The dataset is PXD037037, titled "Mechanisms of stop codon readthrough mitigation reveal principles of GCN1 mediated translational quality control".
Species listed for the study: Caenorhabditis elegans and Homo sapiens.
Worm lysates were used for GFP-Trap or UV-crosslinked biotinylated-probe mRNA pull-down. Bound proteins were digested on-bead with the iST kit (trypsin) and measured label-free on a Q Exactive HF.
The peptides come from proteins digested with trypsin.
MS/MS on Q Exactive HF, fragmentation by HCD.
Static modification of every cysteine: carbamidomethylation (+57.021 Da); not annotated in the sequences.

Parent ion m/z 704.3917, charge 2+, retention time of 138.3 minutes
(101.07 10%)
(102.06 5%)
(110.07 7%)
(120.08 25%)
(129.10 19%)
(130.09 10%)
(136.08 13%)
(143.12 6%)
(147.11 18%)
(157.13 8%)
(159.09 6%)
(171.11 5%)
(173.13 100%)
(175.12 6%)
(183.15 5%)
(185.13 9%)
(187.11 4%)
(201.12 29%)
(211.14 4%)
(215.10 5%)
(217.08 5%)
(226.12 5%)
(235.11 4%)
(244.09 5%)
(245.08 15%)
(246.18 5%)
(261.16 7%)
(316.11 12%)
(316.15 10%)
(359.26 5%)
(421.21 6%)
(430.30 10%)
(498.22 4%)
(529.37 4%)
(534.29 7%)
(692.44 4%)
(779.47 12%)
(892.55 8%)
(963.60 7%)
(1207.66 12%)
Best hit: TVDEALSYVALVK (prob. 0.99)
Elemental formula: C64H106N14O21
Bond coverage: 11 of 12
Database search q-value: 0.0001
From protein: Putative deoxyribose-phosphate aldolase (F09E5.3, Q19264)
Residues: 263-275
Measured neutral mass: 1406.769 Da
Peak identities:
mz,ion
147.11,y1
246.18,y2
359.26,y3
430.30,y4
529.37,y5
692.44,y6
779.47,y7
892.55,y8
963.60,y9
1207.66,y11
201.12,b2
316.15,b3
129.10,y1-H2O
130.09,y1-NH3
498.22,b5-H2O
173.13,a2
143.12,int VA-CO
157.13,int AL-CO
171.11,int VA
185.13,int AL
187.11,int VD-CO
215.10,int VD
217.08,int DE-CO
245.08,int DE
316.11,int DEA
421.21,int SYVA
102.06,immonium E
136.08,immonium Y